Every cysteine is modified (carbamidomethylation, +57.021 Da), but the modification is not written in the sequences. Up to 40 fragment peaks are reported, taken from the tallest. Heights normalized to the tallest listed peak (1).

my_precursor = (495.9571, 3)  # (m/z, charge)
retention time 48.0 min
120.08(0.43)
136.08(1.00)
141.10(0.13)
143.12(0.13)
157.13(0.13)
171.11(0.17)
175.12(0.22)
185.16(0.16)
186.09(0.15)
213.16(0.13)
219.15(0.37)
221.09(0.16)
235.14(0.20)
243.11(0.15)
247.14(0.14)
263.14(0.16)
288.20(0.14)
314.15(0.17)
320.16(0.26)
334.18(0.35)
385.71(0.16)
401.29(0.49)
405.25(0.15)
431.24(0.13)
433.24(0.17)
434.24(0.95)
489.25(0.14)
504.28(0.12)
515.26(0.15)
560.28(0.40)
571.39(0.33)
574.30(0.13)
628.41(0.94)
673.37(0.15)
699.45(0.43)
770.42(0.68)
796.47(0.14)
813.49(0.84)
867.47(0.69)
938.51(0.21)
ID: VFGGQAINAGGIIIR - confident
Mods: none
Elemental formula: C67H112N20O18
Monoisotopic mass: 1484.8463 Da
Backbone bonds with an ion: 10 of 14
Source protein: Large ribosomal subunit protein bL27 (rpmA, Q0K6P5)
Location: 25-39
Organism: Cupriavidus necator
Neutral mass: 1484.849 Da
Residues whose order the peaks leave open: V1-F2, G3-Q5, G11-I12
Identified fragments: 120.08 = imm F | 143.12 = int(GI-CO) | 171.11 = int(GI) | 175.12 = y1 | 186.09 = int(GQ) | 219.15 = a2 | 243.11 = int(GGQ) | 247.14 = b2 | 288.20 = y2 | 314.15 = int(GGQA) | 401.29 = y3 | 489.25 = b5 | 560.28 = b6 | 571.39 = y5 | 628.41 = y6 | 673.37 = b7 | 699.45 = y7 | 796.47 = y8-NH3 | 813.49 = y8

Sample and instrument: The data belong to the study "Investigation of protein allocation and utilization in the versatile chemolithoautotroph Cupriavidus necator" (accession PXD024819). The specimen is from Cupriavidus necator H16. Sample conditions: strain: H16 (DSM 428); genome: GCA_000009285.2; material: whole cells; setting: chemostat steady state; medium: minimal medium, ammonium limitation (fructose carbon source); dilution rate: 0.25 per hour. The peptides result from digestion with trypsin. Acquired on Q Exactive HF with HCD.